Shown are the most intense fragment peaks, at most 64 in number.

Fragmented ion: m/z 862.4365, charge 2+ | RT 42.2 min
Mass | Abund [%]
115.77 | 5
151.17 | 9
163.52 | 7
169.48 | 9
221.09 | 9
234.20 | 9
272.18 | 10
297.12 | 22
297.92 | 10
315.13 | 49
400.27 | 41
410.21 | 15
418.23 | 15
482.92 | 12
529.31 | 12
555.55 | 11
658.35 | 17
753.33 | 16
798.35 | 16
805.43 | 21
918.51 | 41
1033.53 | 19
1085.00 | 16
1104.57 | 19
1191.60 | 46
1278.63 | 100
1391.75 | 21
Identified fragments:
  315.13 b4-H2O
  400.27 y3
  529.31 y4
  658.35 y5
  805.43 y6
  918.51 y7
  1033.53 y8
  1104.57 y9
  1191.60 y10
  1278.63 y11
ID: ASSSISSADLFEEPRK
Reliability: confident
Alternatives: none
Theoretical neutral mass: 1722.8424 Da | Precursor mass error: +9.3 ppm | Matched intensity: 63% | Bonds covered: 9 of 15 | From protein: ADP-ribosylation factor GTPase-activating protein 3 (ARFGAP3, Q9NP61) | Precursor neutral mass: 1722.858 Da | Order taken from the database: A1-I5, P14-K16

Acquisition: The sample was obtained from Homo sapiens. The fragmentation method was HCD.